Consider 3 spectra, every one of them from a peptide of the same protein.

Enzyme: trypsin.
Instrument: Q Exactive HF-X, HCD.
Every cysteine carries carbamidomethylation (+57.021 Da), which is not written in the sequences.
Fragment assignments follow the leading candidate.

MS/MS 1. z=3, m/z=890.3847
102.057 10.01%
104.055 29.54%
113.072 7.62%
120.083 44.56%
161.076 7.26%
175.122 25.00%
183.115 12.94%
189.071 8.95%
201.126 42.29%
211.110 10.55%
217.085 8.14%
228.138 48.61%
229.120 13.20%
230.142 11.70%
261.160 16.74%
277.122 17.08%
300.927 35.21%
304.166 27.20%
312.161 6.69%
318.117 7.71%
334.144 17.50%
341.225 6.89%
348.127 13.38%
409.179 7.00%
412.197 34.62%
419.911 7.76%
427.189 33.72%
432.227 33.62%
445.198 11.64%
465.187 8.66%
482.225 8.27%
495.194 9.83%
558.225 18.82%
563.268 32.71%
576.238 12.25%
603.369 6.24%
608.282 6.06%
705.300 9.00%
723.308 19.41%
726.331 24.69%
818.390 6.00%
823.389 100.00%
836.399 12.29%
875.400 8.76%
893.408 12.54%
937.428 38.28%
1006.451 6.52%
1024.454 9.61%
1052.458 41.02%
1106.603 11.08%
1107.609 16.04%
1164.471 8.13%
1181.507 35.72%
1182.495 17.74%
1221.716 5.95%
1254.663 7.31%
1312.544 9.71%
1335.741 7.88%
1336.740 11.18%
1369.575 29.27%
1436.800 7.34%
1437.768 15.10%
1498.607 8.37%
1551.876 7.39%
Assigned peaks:
ion	m/z
y6	823.389
immonium F	120.083
a2	201.126
y8	1052.458
y7	937.428
y9	1181.507
y6 2+	412.197
b4-H2O	427.189
y3	432.227
y4	563.268
immonium M	104.055
y11	1369.575
y2	304.166
y1	175.122
y5	726.331
b6	723.308
b5-H2O	558.225
FEG internal	334.144
FE internal	277.122
TDM internal	348.127
b2	229.120
b8	893.408
b7	836.399
b5	576.238
b4	445.198
b2-H2O	211.110
a1	102.057
TDMF internal	495.194
y10	1312.544
b9	1024.454
b6-H2O	705.300
GM internal	189.071
b8-H2O	875.400
GMFE internal	465.187
y12	1498.607
TD internal	217.085
y9-NH3	1164.471
EGM internal	318.117
GM-CO internal	161.076
b3-H2O	312.161
b9-H2O	1006.451
b7-H2O	818.390
Ranking:
#1 EVTDMFIGMFEGMEDNPYMQER (almost certain, 99%)

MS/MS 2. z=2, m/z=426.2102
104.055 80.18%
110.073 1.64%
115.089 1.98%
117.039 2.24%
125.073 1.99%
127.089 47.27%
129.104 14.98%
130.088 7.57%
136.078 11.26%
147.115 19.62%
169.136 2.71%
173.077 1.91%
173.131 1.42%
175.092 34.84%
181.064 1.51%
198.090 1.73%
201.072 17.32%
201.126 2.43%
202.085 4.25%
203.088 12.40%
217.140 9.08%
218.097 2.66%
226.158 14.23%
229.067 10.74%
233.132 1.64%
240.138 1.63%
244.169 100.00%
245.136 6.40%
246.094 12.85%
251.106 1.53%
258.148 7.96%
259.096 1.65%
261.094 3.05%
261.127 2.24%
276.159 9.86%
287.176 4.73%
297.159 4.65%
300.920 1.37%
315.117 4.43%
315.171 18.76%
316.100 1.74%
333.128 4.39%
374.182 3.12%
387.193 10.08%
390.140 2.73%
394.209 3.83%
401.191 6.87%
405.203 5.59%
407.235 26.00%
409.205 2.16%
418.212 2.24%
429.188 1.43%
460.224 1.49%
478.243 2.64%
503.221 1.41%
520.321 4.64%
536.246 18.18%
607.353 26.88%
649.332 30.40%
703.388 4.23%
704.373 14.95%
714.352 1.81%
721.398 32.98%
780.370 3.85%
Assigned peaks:
ion	m/z
immonium M	104.055
a2	175.092
y5	649.332
y1	147.115
y4	536.246
y1-H2O	129.104
b2	203.088
y3-H2O	387.193
y2	276.159
y2-H2O	258.148
y1-NH3	130.088
y3	405.203
y6	780.370
LME internal	374.182
MEE internal	390.140
LMEE internal	503.221
Ranking:
#1 AMLMEEK (almost certain, 99%)
Probable second peptide in the scan: MNSLYPK (2+), giving y2 244.169, b2 246.094, b3 333.128, y3 407.235, y4 520.321, y5 607.353, y6 721.398

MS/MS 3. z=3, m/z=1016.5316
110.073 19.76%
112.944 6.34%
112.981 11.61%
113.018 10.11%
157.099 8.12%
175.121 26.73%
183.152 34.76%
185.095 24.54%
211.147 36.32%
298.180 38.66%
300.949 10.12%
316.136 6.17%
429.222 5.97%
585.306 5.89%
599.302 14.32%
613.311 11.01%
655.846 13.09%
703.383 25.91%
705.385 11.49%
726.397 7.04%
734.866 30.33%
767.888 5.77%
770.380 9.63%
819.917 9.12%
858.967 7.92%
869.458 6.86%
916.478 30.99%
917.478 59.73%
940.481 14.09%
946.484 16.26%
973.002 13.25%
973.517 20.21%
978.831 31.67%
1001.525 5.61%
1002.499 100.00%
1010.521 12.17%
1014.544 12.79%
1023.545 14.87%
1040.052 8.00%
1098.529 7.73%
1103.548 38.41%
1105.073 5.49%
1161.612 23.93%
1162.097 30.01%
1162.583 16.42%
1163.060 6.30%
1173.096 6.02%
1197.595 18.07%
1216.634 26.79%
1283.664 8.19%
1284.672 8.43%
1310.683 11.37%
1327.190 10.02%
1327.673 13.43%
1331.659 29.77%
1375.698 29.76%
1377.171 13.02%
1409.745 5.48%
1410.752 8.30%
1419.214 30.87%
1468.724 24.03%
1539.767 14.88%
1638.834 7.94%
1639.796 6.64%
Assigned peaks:
ion	m/z
y9	1002.499
y17-NH3 2+	917.478
b3	298.180
y10	1103.548
b2	211.147
a2	183.152
y27 3+	978.831
b17 2+	916.478
y26 2+	1419.214
y13 2+	734.866
y12	1331.659
y25 2+	1375.698
y11	1216.634
y1	175.121
y6	703.383
PS internal	185.095
y13	1468.724
y21 2+	1161.612
immonium H	110.073
b11	1197.595
y26 3+	946.484
y14	1539.767
b19 2+	1023.545
b19-H2O 2+	1014.544
p-H2O 3+	1010.521
b12	1310.683
b6	613.311
y24 2+	1327.190
y14 2+	770.380
y15 2+	819.917
b13 13C	1410.752
y23 2+	1283.664
PS-CO internal	157.099
y19 2+	1040.052
y15	1638.834
b16 2+	858.967
b10	1098.529
b7	726.397
y16 2+	869.458
PSM internal	316.136
b22 2+	1173.096
PSMI internal	429.222
y5-NH3	585.306
b13	1409.745
Ranking:
#1 LPSPSMINEEVIVVAHDLTPSDTAQLDR (highly likely, 95%)

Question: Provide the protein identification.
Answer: Phosphoenolpyruvate-protein phosphotransferase (ptsP, A0A5F0N0H4, Carnobacterium divergens).

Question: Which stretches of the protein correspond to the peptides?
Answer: EVTDMFIGMFEGMEDNPYMQER (107-128), LPSPSMINEEVIVVAHDLTPSDTAQLDR (148-175), AMLMEEK (406-412).

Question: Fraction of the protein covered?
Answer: Together they cover 57 out of 573 residues (10%).